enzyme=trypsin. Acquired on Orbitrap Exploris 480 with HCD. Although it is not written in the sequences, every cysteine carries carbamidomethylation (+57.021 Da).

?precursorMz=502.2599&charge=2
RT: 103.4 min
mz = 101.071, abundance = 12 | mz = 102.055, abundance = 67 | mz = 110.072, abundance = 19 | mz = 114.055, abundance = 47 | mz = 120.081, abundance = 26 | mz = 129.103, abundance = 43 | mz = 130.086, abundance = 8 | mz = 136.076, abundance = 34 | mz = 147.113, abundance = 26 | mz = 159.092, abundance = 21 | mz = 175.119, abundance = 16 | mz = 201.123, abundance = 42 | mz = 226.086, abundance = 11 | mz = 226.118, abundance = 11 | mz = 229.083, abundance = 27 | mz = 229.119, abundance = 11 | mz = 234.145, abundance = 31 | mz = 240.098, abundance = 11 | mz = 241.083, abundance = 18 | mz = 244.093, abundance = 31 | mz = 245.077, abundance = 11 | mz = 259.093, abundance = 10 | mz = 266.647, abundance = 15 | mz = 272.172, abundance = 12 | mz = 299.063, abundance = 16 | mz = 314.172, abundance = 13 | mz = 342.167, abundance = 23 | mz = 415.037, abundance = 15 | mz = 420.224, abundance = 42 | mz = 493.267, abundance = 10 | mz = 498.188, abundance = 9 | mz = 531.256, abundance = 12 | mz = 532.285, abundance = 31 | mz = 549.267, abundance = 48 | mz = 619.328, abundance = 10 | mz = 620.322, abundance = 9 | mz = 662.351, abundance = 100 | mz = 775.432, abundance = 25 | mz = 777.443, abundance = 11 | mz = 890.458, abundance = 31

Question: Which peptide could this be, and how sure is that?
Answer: [Acetyl]-ADLLEWSK
Confidence: secure, 99%

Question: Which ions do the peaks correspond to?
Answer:
m/z 102.055: imm E
m/z 114.055: b1
m/z 129.103: y1-H2O
m/z 130.086: y1-NH3
m/z 147.113: y1
m/z 159.092: imm W
m/z 201.123: internal DL-CO
m/z 229.083: b2
m/z 229.119: internal DL
m/z 234.145: y2
m/z 314.172: a3
m/z 342.167: b3
m/z 420.224: y3
m/z 531.256: y4-H2O
m/z 549.267: y4
m/z 662.351: y5
m/z 775.432: y6
m/z 890.458: y7

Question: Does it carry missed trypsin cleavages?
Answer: No site was missed.

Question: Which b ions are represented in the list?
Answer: b1, b2 and b3.

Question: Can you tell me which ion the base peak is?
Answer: The peak at m/z 662.351 comes from y5, that is, the last 5 residues (LEWSK), charge 1+.